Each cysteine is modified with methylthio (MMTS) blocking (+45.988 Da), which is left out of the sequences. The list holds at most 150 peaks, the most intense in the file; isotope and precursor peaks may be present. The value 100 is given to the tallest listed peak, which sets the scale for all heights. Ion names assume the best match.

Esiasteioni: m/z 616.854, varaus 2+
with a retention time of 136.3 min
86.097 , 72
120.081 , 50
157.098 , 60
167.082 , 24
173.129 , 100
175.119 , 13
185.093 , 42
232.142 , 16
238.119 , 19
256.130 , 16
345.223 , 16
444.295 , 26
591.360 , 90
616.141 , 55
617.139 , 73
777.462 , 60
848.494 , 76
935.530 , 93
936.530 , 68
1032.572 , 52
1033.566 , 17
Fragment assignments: 175.119 is y1, 232.142 is y2, 345.223 is y3, 444.295 is y4, 591.360 is y5, 777.462 is y7, 848.494 is y8, 935.530 is y9, 1032.572 is y10, 173.129 is a2, 157.098 is int(PS-CO), 167.082 is int(PS-H2O), 185.093 is int(PS), 238.119 is int(PSA-H2O), 256.130 is int(PSA), 86.097 is imm(L/I), 120.081 is imm(F), 936.530 is y9 M+1
Call: SLPSASVFVLGR - 0.99
Matched intensity: 86% | Backbone bonds with an ion: 9 of 11 | Organism: Homo sapiens | Measured neutral mass: 1231.693 Da | Cleavage: one end was not made by the enzyme

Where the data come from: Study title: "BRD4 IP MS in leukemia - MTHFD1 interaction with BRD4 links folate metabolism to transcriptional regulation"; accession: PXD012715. The sample was sourced from Homo sapiens. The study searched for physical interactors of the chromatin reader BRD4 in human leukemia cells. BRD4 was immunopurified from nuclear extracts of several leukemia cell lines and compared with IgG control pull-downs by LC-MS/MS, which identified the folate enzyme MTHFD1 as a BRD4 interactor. Experimental condition: strain: MV4-11; material: nuclear extract of leukemia cells; treatment: anti-BRD4 pull-down; extract: BRD4 immunopurification, on-bead digest. Peptides were generated by digestion with trypsin. Recorded with HCD fragmentation (instrument: Q Exactive).